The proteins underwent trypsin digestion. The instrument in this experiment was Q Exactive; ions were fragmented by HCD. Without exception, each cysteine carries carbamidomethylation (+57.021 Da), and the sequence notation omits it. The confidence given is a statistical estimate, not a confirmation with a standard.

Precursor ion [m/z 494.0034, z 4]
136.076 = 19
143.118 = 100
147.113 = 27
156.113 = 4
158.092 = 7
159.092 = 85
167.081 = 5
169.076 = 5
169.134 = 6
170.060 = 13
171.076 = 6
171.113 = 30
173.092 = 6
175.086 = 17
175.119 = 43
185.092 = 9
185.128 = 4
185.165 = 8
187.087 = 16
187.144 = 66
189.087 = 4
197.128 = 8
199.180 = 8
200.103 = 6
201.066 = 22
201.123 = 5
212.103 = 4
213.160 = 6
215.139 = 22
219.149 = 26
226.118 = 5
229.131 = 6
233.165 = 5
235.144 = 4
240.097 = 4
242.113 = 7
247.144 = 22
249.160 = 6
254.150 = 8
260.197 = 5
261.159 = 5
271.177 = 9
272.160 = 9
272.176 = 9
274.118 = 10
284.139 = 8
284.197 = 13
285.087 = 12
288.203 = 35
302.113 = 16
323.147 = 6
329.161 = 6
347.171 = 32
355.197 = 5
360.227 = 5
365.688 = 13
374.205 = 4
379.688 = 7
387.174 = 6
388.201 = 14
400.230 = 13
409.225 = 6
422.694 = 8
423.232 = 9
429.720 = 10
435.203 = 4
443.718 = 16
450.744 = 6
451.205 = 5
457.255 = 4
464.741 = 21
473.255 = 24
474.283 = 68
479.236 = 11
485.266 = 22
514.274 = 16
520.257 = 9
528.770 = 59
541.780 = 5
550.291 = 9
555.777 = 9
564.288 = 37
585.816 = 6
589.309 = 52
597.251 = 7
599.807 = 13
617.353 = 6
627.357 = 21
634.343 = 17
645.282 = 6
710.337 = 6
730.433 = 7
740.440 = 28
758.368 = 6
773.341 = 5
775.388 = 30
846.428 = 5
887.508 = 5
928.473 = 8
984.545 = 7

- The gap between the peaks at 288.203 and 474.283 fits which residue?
  Observed difference: 186.080. Matching residue: tryptophan (W). Residue mass: 186.079.

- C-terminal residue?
  R (arginine).

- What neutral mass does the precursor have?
  Result 1971.984 Da; calc: (m/z − 1.00728) × 4.

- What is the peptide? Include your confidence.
  GLLANHHGQQAAWDWIR 99%

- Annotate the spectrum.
  y1 +R 175.119, y2 +I 288.203, y3 +W 474.283, y4 +D 589.309, y5 +W 775.388, y5^2 388.201, y6 +A 846.428, b2 +GL 171.113, b3 +L 284.197, b9 928.473, b9^2 464.741, b10^2 +Q 528.770, b11^2 +A 564.288, b12^2 +A 599.807, y1-17 158.092, y2-17 271.177, y3-17 457.255, y3-17^2 229.131, y5-17 758.368, y5-17^2 379.688, b10-17^2 520.257, b11-17^2 555.777, a2 143.118, LA internal 185.128, QA internal 200.103, WD-28 internal 274.118, WD internal 302.113, ANH internal 323.147, AAW internal 329.161, HGQQ internal 451.205, imm(W) 159.092

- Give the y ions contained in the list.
  y1, y2, y3, y4, y5 and y6.

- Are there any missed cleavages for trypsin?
  Missed sites: 0.

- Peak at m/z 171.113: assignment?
  m/z 171.113 corresponds to b2, i.e. the first 2 residues (GL), charge 1+.